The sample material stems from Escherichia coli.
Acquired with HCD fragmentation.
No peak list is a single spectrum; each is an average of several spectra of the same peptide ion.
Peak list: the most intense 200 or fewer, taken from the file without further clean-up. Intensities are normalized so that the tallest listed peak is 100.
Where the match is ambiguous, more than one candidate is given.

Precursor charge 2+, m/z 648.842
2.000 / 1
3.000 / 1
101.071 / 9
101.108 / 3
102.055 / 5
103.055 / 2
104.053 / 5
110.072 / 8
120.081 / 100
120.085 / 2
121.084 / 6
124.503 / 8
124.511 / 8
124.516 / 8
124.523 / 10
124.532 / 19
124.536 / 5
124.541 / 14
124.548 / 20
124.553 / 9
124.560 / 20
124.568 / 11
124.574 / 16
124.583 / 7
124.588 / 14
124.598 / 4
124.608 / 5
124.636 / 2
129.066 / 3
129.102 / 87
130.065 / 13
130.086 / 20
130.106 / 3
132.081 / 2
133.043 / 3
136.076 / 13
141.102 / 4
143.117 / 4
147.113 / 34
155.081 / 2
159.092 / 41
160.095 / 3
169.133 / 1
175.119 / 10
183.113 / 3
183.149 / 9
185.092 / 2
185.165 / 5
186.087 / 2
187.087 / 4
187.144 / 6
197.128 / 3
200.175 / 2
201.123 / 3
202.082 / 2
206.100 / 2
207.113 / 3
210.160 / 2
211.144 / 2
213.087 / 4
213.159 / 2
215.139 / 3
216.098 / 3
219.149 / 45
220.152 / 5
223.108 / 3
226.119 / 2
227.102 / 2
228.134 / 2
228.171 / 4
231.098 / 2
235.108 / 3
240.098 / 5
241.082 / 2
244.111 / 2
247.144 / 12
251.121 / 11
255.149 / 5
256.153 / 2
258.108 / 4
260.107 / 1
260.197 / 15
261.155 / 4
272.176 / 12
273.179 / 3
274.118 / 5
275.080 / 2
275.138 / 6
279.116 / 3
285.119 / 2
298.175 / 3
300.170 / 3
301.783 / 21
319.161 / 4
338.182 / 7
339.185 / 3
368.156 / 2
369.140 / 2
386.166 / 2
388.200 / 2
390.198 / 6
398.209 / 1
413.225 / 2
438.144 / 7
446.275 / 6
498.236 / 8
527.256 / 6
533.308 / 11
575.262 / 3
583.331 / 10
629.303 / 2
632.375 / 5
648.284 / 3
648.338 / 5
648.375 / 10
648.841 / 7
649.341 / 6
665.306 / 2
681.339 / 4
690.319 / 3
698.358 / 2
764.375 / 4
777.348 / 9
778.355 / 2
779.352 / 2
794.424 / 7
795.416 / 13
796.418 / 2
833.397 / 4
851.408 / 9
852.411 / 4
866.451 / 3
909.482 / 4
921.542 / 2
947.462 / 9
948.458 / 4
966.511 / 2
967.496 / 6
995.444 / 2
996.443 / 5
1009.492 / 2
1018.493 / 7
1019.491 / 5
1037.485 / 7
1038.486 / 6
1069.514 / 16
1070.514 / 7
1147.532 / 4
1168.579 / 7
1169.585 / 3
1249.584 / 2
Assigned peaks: a1 101.108, y1-H2O 129.102, y1-NH3 130.086, y1-H2O M+1 130.106, imm(C(cam)) 133.043, imm(Y) 136.076, y1 147.113, imm(W) 159.092, imm(W) M+1 160.095, a2 200.175, b2-H2O 210.160, b2-NH3 211.144, b2 228.171, y2 260.197, b3 388.200, internal C[+57.0215]NY 438.144, y3 446.275, y4 533.308, y5 632.375, p++ 648.841, p++ M+1 649.341, b5 665.306, b6 764.375, b7-H2O 833.397, b7 851.408, b7 M+1 852.411, y7 909.482, a8 1009.492, b8 1037.485, b8 M+1 1038.486, y8 1069.514, y8 M+1 1070.514, y9 1168.579, y9 M+1 1169.585
Candidate: KVC[+57.0215]NYVSWIK (confidence 99%)
Modifications: carbamidomethylation on C3 | Theoretical neutral mass: 1295.6696 Da | Bond coverage: 8 of 9 | Residues the ladder does not order: N4-Y5